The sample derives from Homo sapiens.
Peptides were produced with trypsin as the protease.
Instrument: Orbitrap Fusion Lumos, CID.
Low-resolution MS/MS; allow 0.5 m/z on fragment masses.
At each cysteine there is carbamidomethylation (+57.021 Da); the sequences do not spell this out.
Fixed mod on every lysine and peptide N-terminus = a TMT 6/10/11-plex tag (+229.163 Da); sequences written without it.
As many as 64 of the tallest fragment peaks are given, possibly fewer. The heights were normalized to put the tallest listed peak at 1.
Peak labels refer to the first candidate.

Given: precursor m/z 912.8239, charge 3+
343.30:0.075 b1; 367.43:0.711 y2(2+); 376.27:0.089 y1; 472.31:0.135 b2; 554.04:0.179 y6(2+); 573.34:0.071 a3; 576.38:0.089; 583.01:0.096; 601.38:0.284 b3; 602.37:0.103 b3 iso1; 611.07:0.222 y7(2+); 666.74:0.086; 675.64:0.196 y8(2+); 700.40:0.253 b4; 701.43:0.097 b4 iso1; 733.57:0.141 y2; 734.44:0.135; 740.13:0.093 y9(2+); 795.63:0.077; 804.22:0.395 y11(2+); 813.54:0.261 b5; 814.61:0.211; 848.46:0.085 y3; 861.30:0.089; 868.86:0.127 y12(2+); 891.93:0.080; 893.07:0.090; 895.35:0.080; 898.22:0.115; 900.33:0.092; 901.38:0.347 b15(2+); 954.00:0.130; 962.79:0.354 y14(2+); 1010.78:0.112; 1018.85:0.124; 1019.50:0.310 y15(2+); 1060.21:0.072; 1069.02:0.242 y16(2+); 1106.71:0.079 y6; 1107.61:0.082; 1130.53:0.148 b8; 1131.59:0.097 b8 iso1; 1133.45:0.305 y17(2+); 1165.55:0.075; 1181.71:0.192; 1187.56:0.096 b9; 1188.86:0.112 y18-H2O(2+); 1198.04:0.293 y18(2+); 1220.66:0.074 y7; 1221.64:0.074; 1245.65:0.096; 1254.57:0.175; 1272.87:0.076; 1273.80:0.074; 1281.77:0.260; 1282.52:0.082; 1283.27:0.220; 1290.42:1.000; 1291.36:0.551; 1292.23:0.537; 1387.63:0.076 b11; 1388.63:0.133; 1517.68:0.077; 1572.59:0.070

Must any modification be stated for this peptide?
None.

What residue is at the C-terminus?
Lysine, i.e. K.

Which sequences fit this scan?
{"LEEVLSTEGAEENGNSDKK": 0.99}

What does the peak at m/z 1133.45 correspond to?
Identity of m/z 1133.45: y17(2+) - the last 17 residues (EVLSTEGAEENGNSDKK), charge 2+.

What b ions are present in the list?
b1, b2, b3, b4, b5, b8, b9, b11 and b15.